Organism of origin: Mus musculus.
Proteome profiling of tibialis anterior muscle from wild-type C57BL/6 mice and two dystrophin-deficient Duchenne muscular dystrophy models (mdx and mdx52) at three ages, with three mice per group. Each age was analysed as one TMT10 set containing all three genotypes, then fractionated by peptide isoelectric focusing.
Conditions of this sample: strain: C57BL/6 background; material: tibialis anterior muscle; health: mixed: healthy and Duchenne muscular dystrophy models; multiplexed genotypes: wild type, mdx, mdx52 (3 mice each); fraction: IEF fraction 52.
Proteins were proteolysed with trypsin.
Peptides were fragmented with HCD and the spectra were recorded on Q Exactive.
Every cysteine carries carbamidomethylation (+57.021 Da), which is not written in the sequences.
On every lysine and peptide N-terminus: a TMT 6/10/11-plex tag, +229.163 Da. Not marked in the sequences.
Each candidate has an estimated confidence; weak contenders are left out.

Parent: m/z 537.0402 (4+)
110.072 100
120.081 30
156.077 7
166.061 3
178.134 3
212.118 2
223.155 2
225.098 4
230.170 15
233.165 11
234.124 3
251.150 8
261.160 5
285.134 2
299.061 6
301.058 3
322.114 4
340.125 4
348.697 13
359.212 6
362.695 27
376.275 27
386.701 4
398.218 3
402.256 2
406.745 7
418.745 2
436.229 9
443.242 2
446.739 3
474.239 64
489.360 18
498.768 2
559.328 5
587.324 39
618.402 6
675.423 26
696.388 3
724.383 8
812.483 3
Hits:
#1 EDLHFLFSN[Deamidated]HGEIK 0.90
Modifications: deamidation on N9 | Formula: C93[13C]8H151N21[15N]2O28 | Precursor mass error: +0.4 ppm | Bonds covered: 10 of 13 | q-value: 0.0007 | From protein: Lupus La protein homolog (Ssb, P32067) | Protein's organism: Mus musculus | Neutral mass: 2144.132 Da
Labelled peaks:
110.072	immonium H
120.081	immonium F
223.155	int LH-CO
230.170	tag ion
233.165	int FL-CO
251.150	int LH
261.160	int FL
285.134	int HF
322.114	int SN[Deamidated]H-H2O
340.125	int SN[Deamidated]H
359.212	b1+
362.695	b4++
376.275	y1+
398.218	int LHF
406.745	y5++
436.229	b5++
474.239	b2+
489.360	y2+
498.768	y7-H2O++
559.328	a3+
587.324	b3+
618.402	y3+
675.423	y4+
696.388	a4+
724.383	b4+
812.483	y5+